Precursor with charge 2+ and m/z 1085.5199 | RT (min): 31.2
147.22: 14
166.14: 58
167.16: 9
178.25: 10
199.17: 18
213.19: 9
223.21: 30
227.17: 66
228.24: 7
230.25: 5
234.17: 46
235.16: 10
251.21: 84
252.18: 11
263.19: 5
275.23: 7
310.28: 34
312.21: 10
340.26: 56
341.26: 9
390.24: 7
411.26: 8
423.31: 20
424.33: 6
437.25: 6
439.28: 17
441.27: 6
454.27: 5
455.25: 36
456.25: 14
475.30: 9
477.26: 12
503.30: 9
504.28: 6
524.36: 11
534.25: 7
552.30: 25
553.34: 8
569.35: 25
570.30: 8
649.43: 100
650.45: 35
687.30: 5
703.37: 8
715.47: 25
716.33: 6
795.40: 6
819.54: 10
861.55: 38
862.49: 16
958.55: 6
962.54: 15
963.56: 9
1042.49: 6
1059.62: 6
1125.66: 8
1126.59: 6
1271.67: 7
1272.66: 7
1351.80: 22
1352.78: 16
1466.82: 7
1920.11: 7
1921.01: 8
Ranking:
* IHPEIDNPEYTPDPELYK (0.99)
Modifications: none | Theoretical neutral mass: 2169.0266 Da | Mass error: -0.6 ppm | Matched intensity: 48% | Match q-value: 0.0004 | Termini: one end was not made by the enzyme | Residues the ladder does not order: I1-H2, P3-E4, I5-N7, P8-E9, P12-D13
Assignments: 147.22 y1+, 310.28 y2+, 423.31 y3+, 552.30 y4+, 649.43 y5+, 861.55 y7+, 962.54 y8+, 1125.66 y9+, 1351.80 y11+, 1920.11 y16+, 251.21 b2+, 477.26 b4+, 819.54 b7+, 534.25 y4-H2O+, 687.30 b6-H2O+, 223.21 a2+, 424.33 y3+ iso1, 553.34 y4+ iso1, 650.45 y5+ iso1, 862.49 y7+ iso1, 963.56 y8+ iso1, 1126.59 y9+ iso1, 1352.78 y11+ iso1, 1921.01 y16+ iso1

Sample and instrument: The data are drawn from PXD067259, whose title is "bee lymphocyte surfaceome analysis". The sample derives from Apis mellifera. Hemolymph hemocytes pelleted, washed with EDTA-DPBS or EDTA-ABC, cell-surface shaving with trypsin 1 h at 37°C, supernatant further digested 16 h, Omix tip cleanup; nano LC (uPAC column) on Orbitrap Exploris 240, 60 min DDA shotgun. Sample details: material: hemocytes; extract: cell-surface tryptic shaving peptides. The peptides come from proteins digested with trypsin. Spectra were acquired by HCD fragmentation; the instrument was Orbitrap Exploris 240. MS2 resolution: low (0.5 m/z tolerance).